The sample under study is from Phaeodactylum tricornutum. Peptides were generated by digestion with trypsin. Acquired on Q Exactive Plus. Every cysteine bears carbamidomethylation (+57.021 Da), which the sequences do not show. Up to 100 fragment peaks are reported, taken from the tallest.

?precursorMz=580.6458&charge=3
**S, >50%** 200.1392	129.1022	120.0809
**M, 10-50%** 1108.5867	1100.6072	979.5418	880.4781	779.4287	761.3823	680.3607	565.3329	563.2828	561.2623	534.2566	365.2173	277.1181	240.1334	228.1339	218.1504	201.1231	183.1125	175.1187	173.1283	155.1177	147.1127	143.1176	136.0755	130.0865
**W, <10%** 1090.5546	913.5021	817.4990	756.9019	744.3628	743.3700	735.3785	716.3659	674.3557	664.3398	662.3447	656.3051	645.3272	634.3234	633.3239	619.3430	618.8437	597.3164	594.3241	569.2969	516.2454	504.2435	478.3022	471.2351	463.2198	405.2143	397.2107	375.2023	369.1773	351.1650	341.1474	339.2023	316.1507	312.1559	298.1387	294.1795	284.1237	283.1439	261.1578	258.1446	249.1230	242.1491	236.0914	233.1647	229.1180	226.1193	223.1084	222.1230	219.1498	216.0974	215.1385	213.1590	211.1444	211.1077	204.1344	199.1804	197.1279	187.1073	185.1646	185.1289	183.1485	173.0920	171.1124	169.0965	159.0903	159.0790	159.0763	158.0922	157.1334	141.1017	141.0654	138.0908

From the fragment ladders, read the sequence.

From precursor m/z 580.6458 and charge 3+, the neutral mass comes to 1738.916 Da.

y series, C-terminal residue first, counted from water plus a proton (19.018):
y1 147.1127: +128.0949 = K
y2 218.1504: +71.0377 = A
y3 365.2173: +147.0669 = F
y4 478.3022: +113.0849 = L/I
y5 565.3329: +87.0307 = S
y6 680.3607: +115.0278 = D
y7 779.4287: +99.0680 = V
y8 880.4781: +101.0494 = T
y9 979.5418: +99.0637 = V
y10 1108.5867: +129.0449 = E
What remains between the final y ion and the whole peptide (MH+)? 631.34 = unidentified residues

b series read N-terminus first; origin at a proton (1.007):
b2 228.1339: +227.1266 = a gap (could be A + R, or L/I + N, or Q + V, in either order)
b3 375.2023: +147.0684 = F
b4 504.2435: +129.0412 = E
b6 761.3823: +257.1388 = a gap (could be E + K, or R + T, in either order)

Across the two ladders, b 504.2435 to the complement of y 1108.5867: 128.10 = K

So far the sequence reads [227.1266 Da]FEKEVTVDSLFAK, with masses in place of the unread parts. Read L as L or I.

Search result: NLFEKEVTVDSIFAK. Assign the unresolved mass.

227.1266 = NL (calculated 227.127)
The whole peptide comes to 1738.914 Da, against 1738.916 measured.

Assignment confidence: 0.99
Fragment matches: 147.1127: y1 | 218.1504: y2 | 365.2173: y3 | 183.1125: y3^2 | 478.3022: y4 | 565.3329: y5 | 680.3607: y6 | 779.4287: y7 | 880.4781: y8 | 979.5418: y9 | 1108.5867: y10 | 618.8437: y11^2 | 756.9019: y13^2 | 228.1339: b2 | 375.2023: b3 | 504.2435: b4 | 761.3823: b6 | 129.1022: y1-18 | 130.0865: y1-17 | 201.1231: y2-17 | 662.3447: y6-18 | 674.3557: y12-18^2 | 211.1077: b2-17 | 743.3700: b6-18 | 200.1392: a2 | 229.1180: int(EV) | 233.1647: int(LF-28) | 240.1334: int(EK-18) | 249.1230: int(FE-28) | 258.1446: int(EK) | 261.1578: int(LF) | 277.1181: int(FE) | 298.1387: int(TVD-18) | 316.1507: int(TVD) | 405.2143: int(FEK) | 463.2198: int(DSIF) | 534.2566: int(FEKE) | 120.0809: F immonium